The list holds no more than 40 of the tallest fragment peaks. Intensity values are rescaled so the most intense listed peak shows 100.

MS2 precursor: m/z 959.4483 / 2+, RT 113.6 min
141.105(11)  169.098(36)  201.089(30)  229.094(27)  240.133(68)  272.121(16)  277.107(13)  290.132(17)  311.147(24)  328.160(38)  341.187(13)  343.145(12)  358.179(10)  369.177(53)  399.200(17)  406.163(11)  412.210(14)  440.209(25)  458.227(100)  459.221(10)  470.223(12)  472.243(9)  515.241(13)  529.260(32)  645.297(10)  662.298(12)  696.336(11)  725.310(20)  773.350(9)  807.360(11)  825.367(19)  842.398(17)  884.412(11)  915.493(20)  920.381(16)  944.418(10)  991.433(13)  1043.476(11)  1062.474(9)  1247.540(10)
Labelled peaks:
290.13	y3 +AEA
458.23	y5 +PA
529.26	y6 +A
229.09	b2 +NN
328.16	b3 +V
399.20	b4 +A
842.40	b9
1247.54	b12 +FEE
201.09	y2-18
272.12	y3-18
440.21	y5-18
725.31	b8-18
825.37	b9-17
169.10	int. AP
240.13	int. AAP
369.18	int. PAAE
ID: NNVAGGTEVFEEAAAPAAEA (probable, 90%)
PTMs: none; Calculated mass: 1916.8752 Da; Precursor error: +3.6 ppm; Bonds covered: 8 of 19; Precursor neutral mass: 1916.882 Da; Order not fixed by the main ion series: G5-V9, F10-E12, P16-A17, A18-A20

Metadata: The proteins were cleaved with trypsin. These spectra were measured on TripleTOF 5600.